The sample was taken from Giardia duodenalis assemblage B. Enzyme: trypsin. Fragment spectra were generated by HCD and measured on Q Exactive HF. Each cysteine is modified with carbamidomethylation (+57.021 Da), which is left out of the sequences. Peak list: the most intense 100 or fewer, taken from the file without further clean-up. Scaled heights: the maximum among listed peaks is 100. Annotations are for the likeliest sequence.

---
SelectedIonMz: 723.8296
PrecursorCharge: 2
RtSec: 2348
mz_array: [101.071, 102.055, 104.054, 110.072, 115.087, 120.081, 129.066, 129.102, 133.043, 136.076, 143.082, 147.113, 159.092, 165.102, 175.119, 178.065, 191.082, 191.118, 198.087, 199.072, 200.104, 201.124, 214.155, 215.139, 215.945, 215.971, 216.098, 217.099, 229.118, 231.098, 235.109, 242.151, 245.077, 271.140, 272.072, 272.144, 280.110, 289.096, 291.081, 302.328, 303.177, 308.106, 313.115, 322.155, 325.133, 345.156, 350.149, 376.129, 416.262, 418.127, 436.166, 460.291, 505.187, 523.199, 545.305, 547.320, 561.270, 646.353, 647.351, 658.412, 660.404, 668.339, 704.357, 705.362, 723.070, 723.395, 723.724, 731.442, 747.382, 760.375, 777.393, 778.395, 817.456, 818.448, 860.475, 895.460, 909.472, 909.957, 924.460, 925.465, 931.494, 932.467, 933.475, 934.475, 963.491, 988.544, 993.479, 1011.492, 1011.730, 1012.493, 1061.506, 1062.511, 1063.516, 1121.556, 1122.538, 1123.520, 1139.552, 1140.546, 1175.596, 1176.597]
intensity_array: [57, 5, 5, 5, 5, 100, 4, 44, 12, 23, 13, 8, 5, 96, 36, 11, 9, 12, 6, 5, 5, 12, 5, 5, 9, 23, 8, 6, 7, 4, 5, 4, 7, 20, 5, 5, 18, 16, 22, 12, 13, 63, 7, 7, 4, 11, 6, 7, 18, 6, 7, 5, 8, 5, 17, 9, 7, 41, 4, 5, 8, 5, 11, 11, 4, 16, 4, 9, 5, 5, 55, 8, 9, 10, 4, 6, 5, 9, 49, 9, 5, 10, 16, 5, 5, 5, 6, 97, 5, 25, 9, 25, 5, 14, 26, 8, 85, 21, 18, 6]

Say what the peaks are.
y1 +R at 175.119, y2 +Q at 303.177, y3 +L at 416.262, y4 +E at 545.305, y5 +T at 646.353, y6 +M at 777.393, y7 +F at 924.460, y8 +S at 1011.492, y9 +Q at 1139.552, b2 +FC at 308.106, b3 +Q at 436.166, b4 +S at 523.199, y8-H2O at 993.479, y9-H2O++ at 561.270, b4-H2O at 505.187, a2 at 280.110, int QS-H2O at 198.087, int LQ-CO at 214.155, int QS at 216.098, int SF-H2O at 217.099, int TE at 231.098, int SF at 235.109, int LQ at 242.151, int CQ at 289.096, int CQS at 376.129, immonium Q at 101.071, immonium E at 102.055, immonium M at 104.054, immonium F at 120.081, immonium C(cam) at 133.043, y5 M+1 at 647.351, y6 M+1 at 778.395, y7 M+1 at 925.465, y8 M+1 at 1012.493, y9 M+1 at 1140.546

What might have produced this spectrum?
1. FCQSFMTELQR (high)
Another precursor seems to contribute: AAQLEDLSEELAR (2+), giving b2 at 143.082, b3 at 271.140, y6 at 704.357, y8 at 932.467, y9 at 1061.506